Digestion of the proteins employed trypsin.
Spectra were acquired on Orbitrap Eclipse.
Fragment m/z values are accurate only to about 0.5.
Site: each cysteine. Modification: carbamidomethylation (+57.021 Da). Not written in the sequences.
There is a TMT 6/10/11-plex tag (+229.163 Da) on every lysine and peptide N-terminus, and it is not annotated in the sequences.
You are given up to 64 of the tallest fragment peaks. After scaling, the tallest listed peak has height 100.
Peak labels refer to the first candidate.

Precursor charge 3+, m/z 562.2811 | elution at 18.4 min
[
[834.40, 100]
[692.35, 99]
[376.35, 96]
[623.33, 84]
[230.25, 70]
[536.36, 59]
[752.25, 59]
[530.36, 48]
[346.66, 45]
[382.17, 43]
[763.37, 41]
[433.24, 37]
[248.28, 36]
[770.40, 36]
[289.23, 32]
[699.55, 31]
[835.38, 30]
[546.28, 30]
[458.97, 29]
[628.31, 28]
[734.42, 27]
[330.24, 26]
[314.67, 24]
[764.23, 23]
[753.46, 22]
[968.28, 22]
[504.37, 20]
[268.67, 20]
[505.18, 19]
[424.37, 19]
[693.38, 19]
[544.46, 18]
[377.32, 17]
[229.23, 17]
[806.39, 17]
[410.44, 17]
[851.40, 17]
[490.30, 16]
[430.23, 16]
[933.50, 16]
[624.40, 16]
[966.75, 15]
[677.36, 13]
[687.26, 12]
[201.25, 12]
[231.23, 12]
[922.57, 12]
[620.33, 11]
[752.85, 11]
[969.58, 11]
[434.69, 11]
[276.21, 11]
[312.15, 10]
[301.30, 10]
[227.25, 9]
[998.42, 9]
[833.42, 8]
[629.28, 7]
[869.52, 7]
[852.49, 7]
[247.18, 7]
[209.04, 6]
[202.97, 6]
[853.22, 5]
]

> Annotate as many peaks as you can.
834.40 = b6, 692.35 = b4, 376.35 = y1, 623.33 = y3, 536.36 = y2, 752.25 = y4, 382.17 = b5++, 763.37 = b5, 835.38 = b6 isotope, 628.31 = y9++, 734.42 = y4-H2O, 764.23 = b5 isotope, 268.67 = y2++, 693.38 = b4 isotope, 377.32 = y1 isotope, 851.40 = y5, 430.23 = b2, 933.50 = b7, 624.40 = y3 isotope, 922.57 = y6, 312.15 = y3++, 301.30 = b1, 833.42 = y5-H2O, 852.49 = y5 isotope

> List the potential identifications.
1. AEM(+15.99)DAAVESCK, probability 0.99

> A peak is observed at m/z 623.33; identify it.
The peak at m/z 623.33 is assigned to y3, which represents the last 3 residues (SCK), charge 1+.

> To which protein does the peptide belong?
Methylmalonate-semialdehyde/malonate-semialdehyde dehydrogenase [acylating], mitochondrial (Aldh6a1, Q9EQ20), residues 77 to 87.

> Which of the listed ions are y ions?
y1, y2, y3, y4, y5, y6 and y9.

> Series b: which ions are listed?
b1, b2, b4, b5, b6 and b7.